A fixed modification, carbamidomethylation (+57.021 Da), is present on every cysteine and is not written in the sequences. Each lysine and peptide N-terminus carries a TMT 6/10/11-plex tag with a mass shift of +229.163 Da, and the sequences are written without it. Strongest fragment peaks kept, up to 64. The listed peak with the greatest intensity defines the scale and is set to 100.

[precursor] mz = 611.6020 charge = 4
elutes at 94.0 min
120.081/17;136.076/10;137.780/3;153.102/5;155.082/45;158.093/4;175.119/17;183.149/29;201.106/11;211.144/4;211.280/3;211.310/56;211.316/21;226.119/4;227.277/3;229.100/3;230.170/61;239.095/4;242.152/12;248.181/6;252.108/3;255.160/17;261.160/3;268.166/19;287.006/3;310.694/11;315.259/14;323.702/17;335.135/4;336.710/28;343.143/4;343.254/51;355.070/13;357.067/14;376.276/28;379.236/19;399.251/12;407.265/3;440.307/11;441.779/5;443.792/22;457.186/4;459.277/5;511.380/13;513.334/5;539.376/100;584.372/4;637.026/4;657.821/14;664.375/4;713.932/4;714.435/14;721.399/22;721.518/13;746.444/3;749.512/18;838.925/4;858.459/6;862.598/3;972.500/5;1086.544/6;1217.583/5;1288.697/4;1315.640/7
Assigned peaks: 175.119: y1, 664.375: y5, 721.399: y6, 858.459: y7, 972.500: y8, 1086.544: y9, 1217.583: y10, 657.821: y11++, 343.254: b1, 440.307: b2, 539.376: b3, 749.512: b5, 862.598: b6, 158.093: y1-NH3, 315.259: a1, 511.380: a3, 721.518: a5, 268.166: internal LPG, 335.135: internal GNY, 343.143: internal PMN, 407.265: internal PVPI, 457.186: internal PMNN, 136.076: immonium Y, 230.170: cleaved tag
ID: IPVPILPGLPMNNHGNYIVR - near certain
Chemical formula: C110[13C]4H184N29[15N]O27S
Calculated monoisotopic mass: 2442.3772 Da
Mass error: +0.7 ppm
Backbone bonds with an ion: 13 of 19
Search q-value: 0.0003
From protein: Electron transfer flavoprotein-ubiquinone oxidoreductase, mitochondrial (Etfdh, Q921G7)
Measured neutral mass: 2442.379 Da
Order not shown by the fragments: P4-I5, P7-L9, N16-V19

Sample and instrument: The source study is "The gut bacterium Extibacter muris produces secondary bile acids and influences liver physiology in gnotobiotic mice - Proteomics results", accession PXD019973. Sample source (organism): Mus musculus. Mice were colonized from birth with the minimal microbiota Oligo-MM with or without Extibacter muris and fed a low-fat or high-fat diet for eight weeks. Liver proteomes were measured by TMT-labelled untargeted proteomics to assess the effect of E. muris colonization. The sample: material: liver. Protein cleavage by trypsin. The measurements were made on Q Exactive HF.